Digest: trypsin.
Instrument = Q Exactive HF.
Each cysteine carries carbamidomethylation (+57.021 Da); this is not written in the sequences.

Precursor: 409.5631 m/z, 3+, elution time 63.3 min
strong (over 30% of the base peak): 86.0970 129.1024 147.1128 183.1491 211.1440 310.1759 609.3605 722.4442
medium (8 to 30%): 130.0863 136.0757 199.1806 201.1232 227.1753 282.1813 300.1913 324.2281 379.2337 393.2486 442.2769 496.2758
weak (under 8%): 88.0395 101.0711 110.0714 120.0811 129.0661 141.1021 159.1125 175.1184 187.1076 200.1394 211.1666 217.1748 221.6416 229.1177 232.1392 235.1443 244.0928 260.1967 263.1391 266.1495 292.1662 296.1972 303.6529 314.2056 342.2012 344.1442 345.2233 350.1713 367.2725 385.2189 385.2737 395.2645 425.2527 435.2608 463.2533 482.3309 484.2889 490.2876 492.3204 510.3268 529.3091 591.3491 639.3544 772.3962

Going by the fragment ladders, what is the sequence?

Precursor m/z 409.5631 at 3+ works out to 1225.667 Da neutral mass.

Reading from the C-terminal end, the y series starts at water plus a proton (19.018):
y1 175.1184: +156.1006 = R
y2 232.1392: +57.0208 = G
y3 345.2233: +113.0841 = L/I
y4 442.2769: +97.0536 = P
y5 529.3091: +87.0322 = S
y7 772.3962: +243.0871 = possibly D + Q, or E + N, or G + W (order not shown)
Last y -> MH+ (whole peptide): 454.28 = unidentified residues

b series, read from the N-terminus, starting from a proton (1.007):
b2 227.1753: +226.1680 = a gap consistent with L/I + L/I
b3 342.2012: +115.0259 = D

b 342.2012 plus y 772.3962 differs from the neutral mass plus two protons by 113.08 = L/I

Together the steps give [226.1680]DL[243.0871]SPLGR, with each open stretch written as its mass. Read L as L or I.

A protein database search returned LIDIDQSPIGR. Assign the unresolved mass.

- LI: calculated 226.168, observed 226.1680
- DQ: calculated 243.086, observed 243.0871
Calculated mass 1225.667 Da; observed 1225.667 Da.

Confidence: confident, 99%
Identified fragments:
mz,ion
86.0970,L/I immonium
88.0395,D immonium
101.0711,Q immonium
175.1184,y1
199.1806,a2
221.6416,y4++
227.1753,b2
232.1392,y2
314.2056,a3
342.2012,b3
345.2233,y3
425.2527,y4-NH3
442.2769,y4
529.3091,y5
639.3544,y6-H2O
772.3962,y7